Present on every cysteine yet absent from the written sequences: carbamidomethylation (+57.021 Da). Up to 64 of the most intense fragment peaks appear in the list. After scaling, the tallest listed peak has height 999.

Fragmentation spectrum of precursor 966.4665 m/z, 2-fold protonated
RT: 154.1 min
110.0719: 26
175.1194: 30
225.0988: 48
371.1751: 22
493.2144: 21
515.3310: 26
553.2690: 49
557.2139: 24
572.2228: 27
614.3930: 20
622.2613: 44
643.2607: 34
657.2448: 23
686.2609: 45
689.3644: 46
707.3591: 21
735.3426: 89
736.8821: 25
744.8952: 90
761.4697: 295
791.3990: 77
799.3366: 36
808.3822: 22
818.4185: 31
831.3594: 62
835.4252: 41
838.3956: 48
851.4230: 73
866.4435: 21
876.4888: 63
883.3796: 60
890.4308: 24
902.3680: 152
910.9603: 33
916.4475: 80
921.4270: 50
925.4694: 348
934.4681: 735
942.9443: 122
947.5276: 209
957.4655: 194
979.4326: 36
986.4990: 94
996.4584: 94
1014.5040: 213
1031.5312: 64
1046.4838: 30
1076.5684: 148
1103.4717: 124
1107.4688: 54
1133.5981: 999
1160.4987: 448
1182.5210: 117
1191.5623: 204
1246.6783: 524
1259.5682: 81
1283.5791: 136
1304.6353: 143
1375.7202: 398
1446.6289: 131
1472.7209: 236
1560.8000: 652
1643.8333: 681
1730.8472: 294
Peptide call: HSM(+15.99)GQEIGEADFVNIIR [confident, 99%]
Monoisotopic mass: 1930.9207 Da
Bond coverage: 12 of 16
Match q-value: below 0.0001
Protein match: Nucleolar protein 56 (BN1205_004330, B9PPQ9)
Position in protein: 268-284
Taxon: Toxoplasma gondii
Neutral mass: 1930.918 Da
Residues the ladder does not order: H1-S2, G4-Q5, N14-I16
Marked peaks:
110.0719: 26 immonium H
175.1194: 30 y1
225.0988: 48 b2
371.1751: 22 unknown
493.2144: 21 b9++
515.3310: 26 y4
553.2690: 49 unknown
557.2139: 24 b5
572.2228: 27 unknown
614.3930: 20 y5
622.2613: 44 b6-CH4SO
643.2607: 34 unknown
657.2448: 23 unknown
686.2609: 45 b6
689.3644: 46 unknown
707.3591: 21 unknown
735.3426: 89 b7-CH4SO
736.8821: 25 unknown
744.8952: 90 unknown
761.4697: 295 y6
791.3990: 77 unknown
799.3366: 36 b7
808.3822: 22 unknown
818.4185: 31 unknown
831.3594: 62 unknown
835.4252: 41 unknown
838.3956: 48 unknown
851.4230: 73 unknown
866.4435: 21 unknown
876.4888: 63 y7
883.3796: 60 unknown
890.4308: 24 unknown
902.3680: 152 unknown
910.9603: 33 unknown
916.4475: 80 unknown
921.4270: 50 unknown
925.4694: 348 unknown
934.4681: 735 precursor-CH4SO++
942.9443: 122 unknown
947.5276: 209 y8
957.4655: 194 precursor-H2O++
979.4326: 36 unknown
986.4990: 94 unknown
996.4584: 94 unknown
1014.5040: 213 unknown
1031.5312: 64 unknown
1046.4838: 30 unknown
1076.5684: 148 y9
1103.4717: 124 unknown
1107.4688: 54 b11-CH4SO
1133.5981: 999 y10
1160.4987: 448 unknown
1182.5210: 117 unknown
1191.5623: 204 unknown
1246.6783: 524 y11
1259.5682: 81 unknown
1283.5791: 136 unknown
1304.6353: 143 unknown
1375.7202: 398 y12
1446.6289: 131 unknown
1472.7209: 236 unknown
1560.8000: 652 y14
1643.8333: 681 y15-CH4SO
1730.8472: 294 unknown

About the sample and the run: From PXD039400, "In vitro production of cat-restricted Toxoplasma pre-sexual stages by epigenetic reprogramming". Species listed for the study: Homo sapiens and Toxoplasma gondii RH. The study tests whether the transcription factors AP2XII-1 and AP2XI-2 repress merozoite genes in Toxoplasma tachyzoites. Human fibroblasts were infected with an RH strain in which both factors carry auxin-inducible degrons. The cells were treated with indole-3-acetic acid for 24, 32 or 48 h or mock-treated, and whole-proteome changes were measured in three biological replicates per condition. Recorded for this sample: strain: RH AP2XII-1 mAID / AP2XI-2 mAID; material: infected human foreskin fibroblast cells; genotype: AP2XII-1 and AP2XI-2 conditional double knockdown (auxin-inducible degron); treatment: indole-3-acetic acid (AP2 depletion); time: 48 h; medium: DMEM with 10% fetal bovine serum. Cleaved with trypsin. Acquired on Q Exactive HF.